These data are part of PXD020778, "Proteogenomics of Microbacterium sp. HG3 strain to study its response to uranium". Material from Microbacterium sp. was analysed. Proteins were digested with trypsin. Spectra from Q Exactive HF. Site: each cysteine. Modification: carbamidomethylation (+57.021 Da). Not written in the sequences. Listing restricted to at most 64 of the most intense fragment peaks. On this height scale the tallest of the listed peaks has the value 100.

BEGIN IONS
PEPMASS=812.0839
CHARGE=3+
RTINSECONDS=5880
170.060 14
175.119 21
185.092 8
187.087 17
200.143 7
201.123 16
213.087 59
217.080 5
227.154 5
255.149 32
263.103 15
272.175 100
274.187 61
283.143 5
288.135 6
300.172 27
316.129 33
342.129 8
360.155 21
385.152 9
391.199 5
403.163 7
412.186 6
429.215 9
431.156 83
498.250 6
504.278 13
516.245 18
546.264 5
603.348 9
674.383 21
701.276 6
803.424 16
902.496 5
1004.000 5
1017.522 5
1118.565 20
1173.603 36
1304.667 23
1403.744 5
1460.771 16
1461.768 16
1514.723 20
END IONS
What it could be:
* WIEPDPVHGVSVTDVEAVLSER	confident
Formula: C108H168N28O36; Theoretical neutral mass: 2433.2176 Da; Matched intensity: 54%; Cleavages seen: 14 of 21; Measured neutral mass: 2433.230 Da; Order taken from the database: W1-I2, P4-H8, S11-V12, S20-E21
Fragment annotation: 175.119 [y_1] | 391.199 [y_3] | 504.278 [y_4] | 603.348 [y_5] | 674.383 [y_6] | 803.424 [y_7] | 902.496 [y_8] | 1017.522 [y_9] | 1118.565 [y_10] | 1304.667 [y_12] | 1403.744 [y_13] | 1460.771 [y_14] | 300.172 [b_2] | 429.215 [b_3] | 516.245 [b_9++] | 1514.723 [b_14-H2O] | 272.175 [a_2] | 185.092 [int(PD-CO)] | 201.123 [int(VT)] | 213.087 [int(PD)] | 217.080 [int(TD)] | 342.129 [int(EPD)] | 546.264 [int(PDPVH)] | 1461.768 [y_14 M+1]